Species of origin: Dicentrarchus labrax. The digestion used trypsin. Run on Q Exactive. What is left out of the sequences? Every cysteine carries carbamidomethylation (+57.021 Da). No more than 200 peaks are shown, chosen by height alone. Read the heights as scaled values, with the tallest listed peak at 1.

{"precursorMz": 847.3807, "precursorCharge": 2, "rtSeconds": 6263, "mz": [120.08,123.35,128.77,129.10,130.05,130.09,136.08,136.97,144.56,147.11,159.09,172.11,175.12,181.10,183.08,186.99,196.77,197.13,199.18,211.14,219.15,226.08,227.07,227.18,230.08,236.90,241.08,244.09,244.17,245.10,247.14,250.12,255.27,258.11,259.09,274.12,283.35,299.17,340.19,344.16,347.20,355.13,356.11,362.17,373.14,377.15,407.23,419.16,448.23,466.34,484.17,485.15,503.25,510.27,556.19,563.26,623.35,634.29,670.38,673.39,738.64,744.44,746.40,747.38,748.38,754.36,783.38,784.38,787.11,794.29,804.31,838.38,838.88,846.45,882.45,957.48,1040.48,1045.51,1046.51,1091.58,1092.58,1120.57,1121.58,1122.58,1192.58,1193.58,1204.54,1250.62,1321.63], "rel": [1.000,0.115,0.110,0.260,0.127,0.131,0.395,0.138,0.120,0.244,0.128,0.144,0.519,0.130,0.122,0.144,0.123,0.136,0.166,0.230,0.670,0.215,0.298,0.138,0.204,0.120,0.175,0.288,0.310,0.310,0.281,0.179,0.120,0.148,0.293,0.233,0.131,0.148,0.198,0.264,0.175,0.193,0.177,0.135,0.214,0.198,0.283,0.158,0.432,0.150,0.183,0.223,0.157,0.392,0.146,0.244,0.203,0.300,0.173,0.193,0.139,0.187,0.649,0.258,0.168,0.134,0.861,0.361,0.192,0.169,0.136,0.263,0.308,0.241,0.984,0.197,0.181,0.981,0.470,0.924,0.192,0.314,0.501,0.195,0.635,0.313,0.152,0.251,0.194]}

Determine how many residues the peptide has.
The peptide has 13 residues.

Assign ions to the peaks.
120.08: imm(F)
882.45: y7
1045.51: y8
783.38: y6
1192.58: y9
175.12: y1
1046.51: y8 isotope
136.08: imm(Y)
510.27: y4
784.38: y6 isotope
1193.58: y9 isotope
838.88: precursor-H2O²⁺ isotope
227.07: b2-NH3
259.09: int EE
244.09: b2
838.38: precursor-H2O²⁺
274.12: int CI
485.15: b4-NH3
226.08: b2-H2O
373.14: b3
623.35: y5
1321.63: y10
355.13: b3-H2O
484.17: b4-H2O
356.11: b3-NH3
347.20: y3
241.08: int EE-H2O

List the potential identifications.
1. QDEEFYVCIYATR (prob. 99%)

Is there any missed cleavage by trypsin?
None were missed.

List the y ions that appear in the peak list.
y1, y3, y4, y5, y6, y7, y8, y9 and y10.

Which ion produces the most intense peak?
At m/z 120.08: imm(F), corresponding to the immonium ion of phenylalanine.

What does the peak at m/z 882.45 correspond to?
Peak at m/z 882.45, assigned y7: the last 7 residues (VCIYATR), charge 1+.